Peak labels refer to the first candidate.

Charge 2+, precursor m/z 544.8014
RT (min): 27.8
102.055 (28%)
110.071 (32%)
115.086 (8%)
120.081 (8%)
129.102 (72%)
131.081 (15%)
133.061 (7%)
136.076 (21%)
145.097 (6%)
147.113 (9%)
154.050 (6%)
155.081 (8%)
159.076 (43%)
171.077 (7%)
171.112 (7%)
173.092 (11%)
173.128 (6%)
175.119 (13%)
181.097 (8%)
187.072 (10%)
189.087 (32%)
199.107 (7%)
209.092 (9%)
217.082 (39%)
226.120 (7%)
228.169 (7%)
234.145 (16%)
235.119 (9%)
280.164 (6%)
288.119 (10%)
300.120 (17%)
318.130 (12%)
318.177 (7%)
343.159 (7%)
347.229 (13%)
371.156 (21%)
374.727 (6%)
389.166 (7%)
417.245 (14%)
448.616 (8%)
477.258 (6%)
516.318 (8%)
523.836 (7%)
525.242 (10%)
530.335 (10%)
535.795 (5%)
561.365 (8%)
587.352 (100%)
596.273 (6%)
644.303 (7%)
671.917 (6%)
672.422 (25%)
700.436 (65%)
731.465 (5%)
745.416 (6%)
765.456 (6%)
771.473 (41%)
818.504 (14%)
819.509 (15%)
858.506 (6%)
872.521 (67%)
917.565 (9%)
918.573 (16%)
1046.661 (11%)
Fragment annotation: y1 +R = 175.119 | y3 +IE = 417.245 | y4 +L = 530.335 | y5 +G = 587.352 | y6 +L = 700.436 | y7 +A = 771.473 | y8 +T = 872.521 | b2 +SE = 217.082 | b3 +T = 318.130 | b4 +A = 389.166 | b3-H2O = 300.120 | b4-H2O = 371.156 | a2 = 189.087 | precursor-H2O²⁺ = 535.795 | int TA-CO = 145.097 | int TA-H2O = 155.081 | int LG = 171.112 | int TA = 173.092 | imm. E = 102.055
Top hit: SETALGLIER [99%]
Modifications: none
Calculated mass: 1087.5873 Da
Mass error: +0.8 ppm
Matched intensity: 49%
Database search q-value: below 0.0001
Protein's organism: Akkermansia muciniphila
Precursor neutral mass: 1087.588 Da
Likely also present: TGEPTVKVSGLTILSK, 3+, precursor 543.99. Ions: y1 = 147.113 | b2 = 159.076 | y2 = 234.145 | b3 = 288.119 | y3 = 347.229 | y5 = 561.365 | y7 = 731.465 | y8 = 818.504 | y9 = 917.565

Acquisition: The sample was taken from Akkermansia muciniphila ATCC BAA-835. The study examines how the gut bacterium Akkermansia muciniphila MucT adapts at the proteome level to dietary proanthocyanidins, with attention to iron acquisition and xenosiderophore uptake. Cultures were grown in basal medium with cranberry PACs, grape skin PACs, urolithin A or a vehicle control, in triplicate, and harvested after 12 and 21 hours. Sample conditions: strain: MucT (ATCC BAA-835); material: cells; medium: basal medium; treatment: vehicle control; time: 21 h. Digestion: trypsin. Instrument used: Orbitrap Exploris 480. Fragmentation used: HCD.